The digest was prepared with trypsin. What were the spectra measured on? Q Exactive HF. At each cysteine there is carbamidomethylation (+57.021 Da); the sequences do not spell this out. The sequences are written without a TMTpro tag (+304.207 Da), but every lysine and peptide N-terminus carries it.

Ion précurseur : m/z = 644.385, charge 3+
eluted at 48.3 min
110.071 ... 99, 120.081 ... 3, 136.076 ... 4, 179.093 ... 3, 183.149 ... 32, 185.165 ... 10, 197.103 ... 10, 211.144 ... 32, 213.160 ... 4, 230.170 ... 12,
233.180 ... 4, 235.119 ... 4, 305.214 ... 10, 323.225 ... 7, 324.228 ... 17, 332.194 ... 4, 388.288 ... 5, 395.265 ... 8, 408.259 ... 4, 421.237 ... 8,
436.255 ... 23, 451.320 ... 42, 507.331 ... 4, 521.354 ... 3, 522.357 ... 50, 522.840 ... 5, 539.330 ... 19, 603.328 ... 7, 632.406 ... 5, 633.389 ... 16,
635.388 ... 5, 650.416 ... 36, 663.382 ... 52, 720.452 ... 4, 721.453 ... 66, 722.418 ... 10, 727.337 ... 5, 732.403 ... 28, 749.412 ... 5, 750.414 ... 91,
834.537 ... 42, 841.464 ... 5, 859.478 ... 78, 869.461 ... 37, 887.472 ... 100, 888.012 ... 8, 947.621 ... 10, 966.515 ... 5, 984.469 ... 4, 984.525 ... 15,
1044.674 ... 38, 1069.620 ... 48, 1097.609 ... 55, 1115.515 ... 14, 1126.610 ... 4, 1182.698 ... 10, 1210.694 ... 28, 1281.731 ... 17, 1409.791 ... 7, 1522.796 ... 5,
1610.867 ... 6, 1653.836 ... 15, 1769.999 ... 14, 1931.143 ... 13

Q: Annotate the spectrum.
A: [(451.320, "y1 +K"), (522.357, "y2 +A"), (650.416, "y3 +Q"), (721.453, "y4 +A"), (834.537, "y5 +L"), (947.621, "y6 +L"), (1044.674, "y7 +P"), (522.840, "y7++"), (436.255, "b1 +M"), (663.382, "b3 +VQ"), (750.414, "b4 +S"), (887.472, "b5 +H"), (984.525, "b6 +P"), (1097.609, "b7 +L"), (1210.694, "b8 +L"), (1281.731, "b9 +A"), (1409.791, "b10 +Q"), (632.406, "y3-H2O"), (633.389, "y3-NH3"), (732.403, "b4-H2O"), (869.461, "b5-H2O"), (966.515, "b6-H2O"), (408.259, "a1"), (507.331, "a2"), (635.388, "a3"), (722.418, "a4"), (859.478, "a5"), (1069.620, "a7"), (1182.698, "a8"), (1931.143, "precursor"), (183.149, "PL-CO internal"), (211.144, "PL internal"), (235.119, "HP internal"), (324.228, "PLL internal"), (395.265, "PLLA internal"), (110.071, "H immonium"), (305.214, "tag ion")]

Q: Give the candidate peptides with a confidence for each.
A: MVQSHPLLAQAK (confidence 99%)